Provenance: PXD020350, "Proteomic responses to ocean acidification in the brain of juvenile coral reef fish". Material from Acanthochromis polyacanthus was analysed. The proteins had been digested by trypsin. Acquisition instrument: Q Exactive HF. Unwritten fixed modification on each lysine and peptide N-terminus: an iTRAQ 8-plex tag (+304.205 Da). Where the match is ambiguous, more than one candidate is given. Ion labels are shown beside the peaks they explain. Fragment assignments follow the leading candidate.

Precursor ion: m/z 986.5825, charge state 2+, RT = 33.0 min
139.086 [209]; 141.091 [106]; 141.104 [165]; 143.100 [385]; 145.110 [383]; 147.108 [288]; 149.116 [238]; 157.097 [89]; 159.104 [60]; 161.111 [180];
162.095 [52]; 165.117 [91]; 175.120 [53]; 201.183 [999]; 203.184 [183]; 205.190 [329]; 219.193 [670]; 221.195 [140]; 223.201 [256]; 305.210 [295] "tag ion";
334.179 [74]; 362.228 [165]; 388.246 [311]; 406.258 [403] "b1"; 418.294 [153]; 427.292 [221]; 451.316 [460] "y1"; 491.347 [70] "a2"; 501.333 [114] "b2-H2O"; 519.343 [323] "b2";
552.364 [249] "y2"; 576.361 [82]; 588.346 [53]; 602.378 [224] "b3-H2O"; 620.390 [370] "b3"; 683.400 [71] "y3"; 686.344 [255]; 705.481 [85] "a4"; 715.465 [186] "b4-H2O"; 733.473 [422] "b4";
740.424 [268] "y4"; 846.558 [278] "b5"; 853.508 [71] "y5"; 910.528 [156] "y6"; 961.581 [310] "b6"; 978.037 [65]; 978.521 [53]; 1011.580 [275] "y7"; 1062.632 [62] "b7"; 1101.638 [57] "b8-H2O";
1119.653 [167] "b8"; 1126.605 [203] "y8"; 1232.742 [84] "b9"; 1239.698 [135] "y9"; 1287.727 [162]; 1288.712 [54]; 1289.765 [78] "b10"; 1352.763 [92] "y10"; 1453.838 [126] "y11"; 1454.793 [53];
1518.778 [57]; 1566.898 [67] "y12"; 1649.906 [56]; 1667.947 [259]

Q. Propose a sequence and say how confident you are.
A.
* TLTLIDTGIGMTK (99%)

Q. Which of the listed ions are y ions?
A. y1, y2, y3, y4, y5, y6, y7, y8, y9, y10, y11 and y12.